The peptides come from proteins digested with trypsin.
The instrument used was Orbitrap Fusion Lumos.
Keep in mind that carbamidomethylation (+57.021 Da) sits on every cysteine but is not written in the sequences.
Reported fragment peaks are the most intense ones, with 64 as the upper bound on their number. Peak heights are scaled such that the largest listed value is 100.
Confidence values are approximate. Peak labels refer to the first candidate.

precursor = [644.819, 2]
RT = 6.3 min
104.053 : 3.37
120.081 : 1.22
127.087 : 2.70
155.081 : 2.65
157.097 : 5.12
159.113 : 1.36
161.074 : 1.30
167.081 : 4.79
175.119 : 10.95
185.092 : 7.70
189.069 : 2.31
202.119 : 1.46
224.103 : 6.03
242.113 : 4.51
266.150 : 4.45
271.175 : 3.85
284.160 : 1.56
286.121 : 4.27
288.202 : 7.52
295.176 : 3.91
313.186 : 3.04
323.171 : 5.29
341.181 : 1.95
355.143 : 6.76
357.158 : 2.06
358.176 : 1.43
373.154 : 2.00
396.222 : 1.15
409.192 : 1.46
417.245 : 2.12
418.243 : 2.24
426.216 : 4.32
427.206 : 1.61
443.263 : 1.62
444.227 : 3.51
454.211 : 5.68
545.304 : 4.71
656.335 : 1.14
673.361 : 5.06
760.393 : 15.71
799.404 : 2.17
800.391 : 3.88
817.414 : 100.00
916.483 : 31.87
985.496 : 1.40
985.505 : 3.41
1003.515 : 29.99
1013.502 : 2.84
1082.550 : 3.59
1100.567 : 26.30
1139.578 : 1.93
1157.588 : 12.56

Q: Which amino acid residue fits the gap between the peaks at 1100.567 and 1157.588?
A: The gap equals 57.021 and corresponds to glycine (G), which has a residue mass of 57.021.

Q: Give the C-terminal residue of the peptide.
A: Arginine, symbol R.

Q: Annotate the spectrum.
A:
y1 175.119
y2 288.202
y3 417.245
y4 545.304
y5 673.361
y6 760.393
y7 817.414
y8 916.483
y9 1003.515
y10 1100.567
y11 1157.588
b2 189.069
b3 286.121
b4 373.154
y2-NH3 271.175
y5-NH3 656.335
y7-H2O 799.404
y7-NH3 800.391
y9-H2O 985.505
y10-H2O 1082.550
y11-H2O 1139.578
b4-H2O 355.143
b5-H2O 454.211
a2 161.074
GP-CO internal 127.087
GP internal 155.081
VG internal 157.097
PS-H2O internal 167.081
PS internal 185.092
GPS-H2O internal 224.103
GPS internal 242.113
PSV-H2O internal 266.150
PSV internal 284.160
GPSV internal 341.181
imm(M) 104.053

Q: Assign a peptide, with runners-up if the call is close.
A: MGPSVGSQQELR, 99%